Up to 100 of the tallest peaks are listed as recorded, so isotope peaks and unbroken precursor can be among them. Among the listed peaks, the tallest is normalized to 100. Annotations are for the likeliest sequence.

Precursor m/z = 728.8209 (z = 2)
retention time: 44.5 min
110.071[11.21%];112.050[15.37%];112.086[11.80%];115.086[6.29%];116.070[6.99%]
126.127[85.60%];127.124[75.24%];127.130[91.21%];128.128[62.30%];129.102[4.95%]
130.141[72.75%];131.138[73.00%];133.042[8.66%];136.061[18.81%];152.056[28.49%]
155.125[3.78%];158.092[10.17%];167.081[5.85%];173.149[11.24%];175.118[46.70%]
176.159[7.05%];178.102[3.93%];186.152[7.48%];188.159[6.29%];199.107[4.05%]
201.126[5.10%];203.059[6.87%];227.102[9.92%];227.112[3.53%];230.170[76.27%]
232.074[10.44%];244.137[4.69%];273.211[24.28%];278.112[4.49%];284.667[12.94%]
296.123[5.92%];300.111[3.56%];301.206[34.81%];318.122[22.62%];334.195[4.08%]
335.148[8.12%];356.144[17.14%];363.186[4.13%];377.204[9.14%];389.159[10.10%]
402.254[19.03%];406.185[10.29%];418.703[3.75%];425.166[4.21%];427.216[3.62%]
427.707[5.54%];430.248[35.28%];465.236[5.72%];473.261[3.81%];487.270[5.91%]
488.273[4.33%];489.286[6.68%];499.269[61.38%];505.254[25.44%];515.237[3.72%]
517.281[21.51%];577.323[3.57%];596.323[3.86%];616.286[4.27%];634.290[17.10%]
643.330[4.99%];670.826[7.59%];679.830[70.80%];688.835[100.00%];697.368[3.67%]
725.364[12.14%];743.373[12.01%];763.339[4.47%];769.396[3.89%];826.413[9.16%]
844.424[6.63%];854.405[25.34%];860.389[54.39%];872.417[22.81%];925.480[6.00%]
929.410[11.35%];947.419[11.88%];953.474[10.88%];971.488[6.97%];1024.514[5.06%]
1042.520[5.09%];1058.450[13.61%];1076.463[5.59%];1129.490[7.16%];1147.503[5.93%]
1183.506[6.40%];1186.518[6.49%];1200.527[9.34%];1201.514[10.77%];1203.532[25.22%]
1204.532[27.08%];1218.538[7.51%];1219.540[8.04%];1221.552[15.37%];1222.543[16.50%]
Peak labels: 127.130 -> tag reporter, 126.127 -> tag reporter, 230.170 -> whole tag, 127.124 -> tag reporter, 131.138 -> tag reporter, 130.141 -> tag reporter, 679.830 -> parent-H3PO4 2+, 128.128 -> tag reporter, 499.269 -> b3-H3PO4, 860.389 -> y7, 175.118 -> y1, 430.248 -> b2, 301.206 -> b1, 505.254 -> y4, 854.405 -> b6-H3PO4, 273.211 -> a1, 318.122 -> y2-NH3, 402.254 -> a2, 356.144 -> internal PEE, 634.290 -> y5, 1058.450 -> y9-H3PO4, 725.364 -> b5-H3PO4, 112.086 -> immonium R-NH3, 929.410 -> y8-H3PO4, 953.474 -> b7-H3PO4, 232.074 -> internal AC(+57.02), 406.185 -> y3, 158.092 -> y1-NH3, 389.159 -> y3-NH3, 227.102 -> internal PE, 133.042 -> immonium C(cam), 335.148 -> y2, 1024.514 -> b8-H3PO4, 763.339 -> y6, 616.286 -> y5-H2O, 199.107 -> internal PE-CO, 596.323 -> b4-H3PO4
Interpretation: (+229.16)-AES(+79.97)PEEVAC(+57.02)R 0.99
Mods: a TMT 6/10/11-plex tag on the N-terminus, phosphorylation on S3 and carbamidomethylation on C9 | Chemical formula: C53[13C]4H95N15[15N]O24PS | Theoretical neutral mass: 1455.6268 Da | Precursor mass error: +0.3 ppm | Bond coverage: 9 of 9 | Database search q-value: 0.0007 | Source protein: E3 ubiquitin-protein ligase HUWE1 (HUWE1, Q7Z6Z7) | Protein's organism: Homo sapiens | Order not fixed by the main ion series: none

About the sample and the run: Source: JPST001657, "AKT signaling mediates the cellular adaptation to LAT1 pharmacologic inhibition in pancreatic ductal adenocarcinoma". Derived from Homo sapiens. The peptides result from digestion with trypsin. Data acquired on Q Exactive.